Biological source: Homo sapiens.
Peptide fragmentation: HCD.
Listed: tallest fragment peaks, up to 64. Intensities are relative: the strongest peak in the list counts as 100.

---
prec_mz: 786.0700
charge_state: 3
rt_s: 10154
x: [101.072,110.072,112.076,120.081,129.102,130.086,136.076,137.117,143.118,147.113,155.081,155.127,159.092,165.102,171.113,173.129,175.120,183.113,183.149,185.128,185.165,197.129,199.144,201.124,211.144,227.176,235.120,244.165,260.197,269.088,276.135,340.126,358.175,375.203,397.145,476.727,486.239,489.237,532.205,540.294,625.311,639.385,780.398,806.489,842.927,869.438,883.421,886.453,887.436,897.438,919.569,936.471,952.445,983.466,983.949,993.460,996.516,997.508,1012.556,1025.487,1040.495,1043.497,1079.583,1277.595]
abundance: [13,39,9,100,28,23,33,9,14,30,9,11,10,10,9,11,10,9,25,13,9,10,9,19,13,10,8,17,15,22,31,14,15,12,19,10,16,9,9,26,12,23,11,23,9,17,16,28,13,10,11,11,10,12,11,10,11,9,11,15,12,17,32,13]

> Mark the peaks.
y1 = 147.113 | y2 = 260.197 | y7 = 869.438 | y9 = 1079.583 | y9(2+) = 540.294 | y14(2+) = 842.927 | y15(2+) = 886.453 | b3 = 358.175 | b4 = 486.239 | b9 = 1043.497 | b11 = 1277.595 | b15(2+) = 883.421 | y1-H2O = 129.102 | y1-NH3 = 130.086 | b9-H2O = 1025.487 | b17-H2O(2+) = 983.466 | b17-NH3(2+) = 983.949 | b18-NH3(2+) = 1040.495 | a2 = 183.113 | precursor-NH3(3+) = 780.398 | SL-CO internal = 173.129 | PL-CO internal = 183.149 | SL internal = 201.124 | PL internal = 211.144 | LL internal = 227.176 | PH internal = 235.120 | FQ internal = 276.135 | VFQ internal = 375.203 | PLYD internal = 489.237 | imm. Q = 101.072 | imm. H = 110.072 | imm. F = 120.081 | imm. Y = 136.076

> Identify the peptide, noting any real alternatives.
[Gln->pyro-Glu]-QVFQVSHSFPHPLYDMSLLK
Probability correct: 0.99
Could also be: none

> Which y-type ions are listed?
y1, y2, y7, y9, y14 and y15.

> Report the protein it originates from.
Prostate-specific antigen (KLK3, P07288), residues 88 to 107.